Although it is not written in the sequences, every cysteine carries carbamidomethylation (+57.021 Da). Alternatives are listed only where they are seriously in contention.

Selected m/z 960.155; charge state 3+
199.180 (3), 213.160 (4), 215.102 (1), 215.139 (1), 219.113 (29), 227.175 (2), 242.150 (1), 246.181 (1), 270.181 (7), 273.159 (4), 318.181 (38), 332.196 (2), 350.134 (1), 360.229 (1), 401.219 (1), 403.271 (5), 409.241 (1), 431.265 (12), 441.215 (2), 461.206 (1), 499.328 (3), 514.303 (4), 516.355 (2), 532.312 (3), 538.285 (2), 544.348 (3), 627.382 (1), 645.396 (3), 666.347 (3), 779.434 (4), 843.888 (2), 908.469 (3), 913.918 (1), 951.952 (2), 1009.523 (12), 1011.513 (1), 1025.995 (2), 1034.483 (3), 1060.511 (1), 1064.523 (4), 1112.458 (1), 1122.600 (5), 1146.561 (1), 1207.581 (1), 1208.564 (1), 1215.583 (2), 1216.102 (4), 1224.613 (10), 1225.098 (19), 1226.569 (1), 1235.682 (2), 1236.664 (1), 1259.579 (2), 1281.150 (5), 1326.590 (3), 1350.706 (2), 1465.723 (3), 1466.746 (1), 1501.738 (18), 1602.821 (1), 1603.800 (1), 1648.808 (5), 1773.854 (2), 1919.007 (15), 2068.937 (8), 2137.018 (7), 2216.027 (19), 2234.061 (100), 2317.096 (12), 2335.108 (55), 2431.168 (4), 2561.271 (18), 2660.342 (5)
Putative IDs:
#1 AFVILTPSFEGNHDDLITELQEYVK (secure)
Bonds covered: 20 of 24 | From protein: medium-chain acyl-CoA ligase (NEMVEDRAFT_v1g148411, A7T6Z5) | Organism: Nematostella vectensis | Precursor neutral mass: 2877.443 Da | Order not shown by the fragments: A1-F2, S8-F9, G11-N12, V24-K25
Fragment annotation: {"IL-CO internal": 199.180, "VI internal": 213.160, "LT internal": 215.139, "b2": 219.113, "IL internal": 227.175, "LQ internal": 242.150, "y2": 246.181, "b3": 318.181, "FVI internal": 360.229, "a4": 403.271, "y3": 409.241, "b4": 431.265, "PSFE internal": 461.206, "a5": 516.355, "y4": 538.285, "b5": 544.348, "b6-H2O": 627.382, "b6": 645.396, "y5": 666.347, "y6": 779.434, "y7": 908.469, "y16(2+)": 951.952, "y8": 1009.523, "y18-NH3(2+)": 1060.511, "y9": 1122.600, "y21-H2O(2+)": 1215.583, "y21-NH3(2+)": 1216.102, "y21(2+)": 1224.613, "y10": 1235.682, "y22(2+)": 1281.150, "y11": 1350.706, "y12": 1465.723, "y13": 1602.821, "y15": 1773.854, "y18": 2137.018, "y19-H2O": 2216.027, "y19": 2234.061, "y20-H2O": 2317.096, "y20": 2335.108, "y21-NH3": 2431.168, "y22": 2561.271, "y23": 2660.342}

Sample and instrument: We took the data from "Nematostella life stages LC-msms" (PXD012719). The sample originates from Nematostella vectensis. Protein digestion was performed with trypsin. The instrument was Q Exactive. Charge deconvolution was applied to those fragments whose charge was readable.